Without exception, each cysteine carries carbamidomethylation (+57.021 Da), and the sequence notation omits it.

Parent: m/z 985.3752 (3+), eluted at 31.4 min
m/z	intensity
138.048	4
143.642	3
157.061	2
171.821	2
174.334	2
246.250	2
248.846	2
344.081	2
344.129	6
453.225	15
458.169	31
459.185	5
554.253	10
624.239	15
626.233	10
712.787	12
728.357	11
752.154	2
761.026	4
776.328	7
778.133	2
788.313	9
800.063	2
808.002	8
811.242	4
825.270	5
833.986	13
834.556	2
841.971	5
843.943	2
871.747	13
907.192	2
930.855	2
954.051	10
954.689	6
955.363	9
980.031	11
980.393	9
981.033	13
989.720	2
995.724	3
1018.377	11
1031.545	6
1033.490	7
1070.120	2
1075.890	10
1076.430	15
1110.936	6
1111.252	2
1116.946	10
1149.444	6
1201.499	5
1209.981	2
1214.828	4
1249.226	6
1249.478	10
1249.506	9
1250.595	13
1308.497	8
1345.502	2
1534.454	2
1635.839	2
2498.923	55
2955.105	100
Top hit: GGGGYGGSGDGYNGFGNDGGYGGGGPGYSGGS(+79.97)R
Est. probability: 25%
Alternative assignments: GGGGYGGSGDGYNGFGNDGGYGGGGPGYS(+79.97)GGSR (25%); GGGGYGGSGDGYNGFGNDGGYGGGGPGY(+79.97)SGGSR (10%)
Fragment ions (first sequence):
459.19  y9++
626.23  y13++
1308.50  y14
2498.92  b29

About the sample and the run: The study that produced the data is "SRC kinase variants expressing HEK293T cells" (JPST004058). Material from Homo sapiens was analysed. The sample: strain: HEK293T; material: cell lysate; extract: TiO2 phosphopeptide enrichment. Digest: trypsin.